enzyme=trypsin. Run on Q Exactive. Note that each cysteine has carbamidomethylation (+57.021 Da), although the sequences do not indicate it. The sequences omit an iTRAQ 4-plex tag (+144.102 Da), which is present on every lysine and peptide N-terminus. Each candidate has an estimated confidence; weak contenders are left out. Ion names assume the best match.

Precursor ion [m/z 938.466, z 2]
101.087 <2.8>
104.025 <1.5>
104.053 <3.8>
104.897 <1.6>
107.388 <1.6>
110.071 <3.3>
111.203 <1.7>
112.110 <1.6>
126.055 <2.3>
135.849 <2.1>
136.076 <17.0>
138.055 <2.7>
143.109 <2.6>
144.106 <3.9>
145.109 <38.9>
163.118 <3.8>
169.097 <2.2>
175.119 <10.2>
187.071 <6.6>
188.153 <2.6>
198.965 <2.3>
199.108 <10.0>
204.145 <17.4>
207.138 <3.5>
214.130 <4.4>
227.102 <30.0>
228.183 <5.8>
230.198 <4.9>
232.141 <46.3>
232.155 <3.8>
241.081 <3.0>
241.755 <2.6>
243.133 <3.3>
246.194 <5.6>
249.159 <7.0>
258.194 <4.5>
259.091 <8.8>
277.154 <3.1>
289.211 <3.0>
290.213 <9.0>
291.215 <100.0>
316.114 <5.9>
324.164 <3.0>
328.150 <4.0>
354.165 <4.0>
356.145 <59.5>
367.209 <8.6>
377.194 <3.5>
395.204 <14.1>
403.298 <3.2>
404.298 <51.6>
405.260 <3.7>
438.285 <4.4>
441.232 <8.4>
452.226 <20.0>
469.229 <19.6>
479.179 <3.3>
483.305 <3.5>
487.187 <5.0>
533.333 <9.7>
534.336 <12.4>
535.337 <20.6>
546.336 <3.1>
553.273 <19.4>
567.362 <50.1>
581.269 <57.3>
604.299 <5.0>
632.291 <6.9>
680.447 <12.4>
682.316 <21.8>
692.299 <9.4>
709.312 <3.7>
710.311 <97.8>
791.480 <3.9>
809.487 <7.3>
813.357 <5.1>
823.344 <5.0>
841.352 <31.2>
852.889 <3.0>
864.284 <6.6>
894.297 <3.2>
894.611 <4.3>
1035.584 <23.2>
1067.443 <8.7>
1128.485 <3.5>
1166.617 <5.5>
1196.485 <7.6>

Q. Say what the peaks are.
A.
291.215 y1 +K
404.298 y2 +L
567.362 y3 +Y
680.447 y4 +I
809.487 y5 +E
1035.584 y7 +PE
1166.617 y8 +M
232.141 b1 +S
395.204 b2 +Y
452.226 b3 +G
581.269 b4 +E
710.311 b5 +E
841.352 b6 +M
1067.443 b8 +PE
1196.485 b9 +E
791.480 y5-H2O
377.194 b2-H2O
692.299 b5-H2O
823.344 b6-H2O
204.145 a1
367.209 a2
553.273 a4
682.316 a5
813.357 a6
187.071 internal GE
199.108 internal PE-CO
227.102 internal PE
241.081 internal EE-H2O
243.133 internal EI
249.159 internal IY-CO
259.091 internal EE
277.154 internal IY
316.114 internal GEE
356.145 internal PEE
469.229 internal PEEI
479.179 internal YGEE
487.187 internal EEMP
632.291 internal PEEIY
104.053 immonium M
136.076 immonium Y
145.109 tag ion

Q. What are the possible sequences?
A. SYGEEMPEEIYLK
Certainty: secure, 99%
Alternatives: none close